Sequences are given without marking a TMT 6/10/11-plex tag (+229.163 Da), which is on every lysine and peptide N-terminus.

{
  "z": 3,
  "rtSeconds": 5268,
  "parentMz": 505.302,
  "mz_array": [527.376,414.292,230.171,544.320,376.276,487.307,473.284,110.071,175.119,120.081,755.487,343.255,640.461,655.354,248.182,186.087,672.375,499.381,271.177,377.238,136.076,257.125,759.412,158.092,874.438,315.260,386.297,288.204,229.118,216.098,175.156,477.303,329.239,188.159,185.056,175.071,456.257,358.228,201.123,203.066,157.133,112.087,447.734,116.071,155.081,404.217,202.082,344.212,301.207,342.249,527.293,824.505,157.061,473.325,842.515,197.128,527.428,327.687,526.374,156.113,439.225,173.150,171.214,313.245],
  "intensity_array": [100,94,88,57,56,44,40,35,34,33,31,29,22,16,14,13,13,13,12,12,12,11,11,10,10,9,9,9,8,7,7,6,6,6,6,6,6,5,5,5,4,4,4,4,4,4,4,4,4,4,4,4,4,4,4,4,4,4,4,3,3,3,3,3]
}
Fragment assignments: 175.119 y(1) +R, 288.204 y(2) +I, 473.284 y(4) +GQ, 544.320 y(5) +A, 672.375 y(6) +Q, 759.412 y(7) +S, 874.438 y(8) +D, 343.255 b(1) +L, 414.292 b(2) +A, 527.376 b(3) +I, 640.461 b(4) +L, 755.487 b(5) +D, 842.515 b(6) +S, 158.092 y(1)-17, 271.177 y(2)-17, 456.257 y(4)-17, 527.293 y(5)-17, 655.354 y(6)-17, 824.505 b(6)-18, 315.260 a(1), 386.297 a(2), 499.381 a(3), 175.071 int(DS-28), 185.056 int(DS-18), 186.087 int(GQ), 201.123 int(LD-28), 203.066 int(DS), 216.098 int(SQ), 229.118 int(LD), 257.125 int(QAG), 112.087 Imm-R-17, 230.171 tag ion
Best match: LAILDSQAGQIR
Chance of being right: 99%
Chemical formula: C63[13C]4H117N18[15N]O20; Calculated monoisotopic mass: 1512.8827 Da; Matched intensity: 69%; Cleavages seen: 10 of 11; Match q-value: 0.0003

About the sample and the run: Sample origin: Homo sapiens. Protease for the digest: trypsin. Precursors were fragmented using HCD; instrument: LTQ Orbitrap.